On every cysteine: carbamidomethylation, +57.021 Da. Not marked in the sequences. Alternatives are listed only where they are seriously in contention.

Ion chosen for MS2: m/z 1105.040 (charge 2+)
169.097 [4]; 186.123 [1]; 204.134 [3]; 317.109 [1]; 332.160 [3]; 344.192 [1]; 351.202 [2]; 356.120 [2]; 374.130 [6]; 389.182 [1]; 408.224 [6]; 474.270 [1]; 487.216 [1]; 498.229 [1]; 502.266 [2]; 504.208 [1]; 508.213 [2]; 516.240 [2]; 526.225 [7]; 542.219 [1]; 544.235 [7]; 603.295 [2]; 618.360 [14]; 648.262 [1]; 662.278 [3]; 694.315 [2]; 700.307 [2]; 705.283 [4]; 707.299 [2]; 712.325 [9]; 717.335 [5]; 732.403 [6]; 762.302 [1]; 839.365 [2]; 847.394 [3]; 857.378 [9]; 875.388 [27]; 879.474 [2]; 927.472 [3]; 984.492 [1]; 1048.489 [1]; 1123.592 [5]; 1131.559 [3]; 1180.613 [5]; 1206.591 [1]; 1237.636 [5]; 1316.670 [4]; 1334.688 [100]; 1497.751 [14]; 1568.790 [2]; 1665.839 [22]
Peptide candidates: {"GLGGSGDPAYPGGPFFNPLGFGK": "99%"}
Molecular formula: C104H145N25O29
Calculated mass: 2208.0640 Da
Matched intensity: 83%
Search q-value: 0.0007
Annotated peaks:
1334.688 y13
875.388 b10
1665.839 y16
618.360 y6
1497.751 y14
857.378 b10-18
712.325 b9
544.235 b7
526.225 b7-18
408.224 y4
732.403 y7
1237.636 y12
1123.592 y10
1180.613 y11
169.097 int PA
332.160 int PAY
204.134 y2
847.394 a10
351.202 y3
694.315 b9-18
1568.790 y15
879.474 y8
603.295 int PFFNP
516.240 a7
317.109 int GSGD
186.123 y2-18
389.182 int AYPG

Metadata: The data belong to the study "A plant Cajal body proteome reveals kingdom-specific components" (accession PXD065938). Sample species: Nicotiana benthamiana. Sample details: material: leaf nuclear fractions and isolated Cajal bodies; extract: fluorescence-activated sorted nuclei and particles, crosslink reversed; method: label-free, Orbitrap Exploris 480, top20 HCD; pooled peak list. Digestion was done with trypsin. Processing: isotope clusters collapsed and converted to charge 1; other peaks left as measured.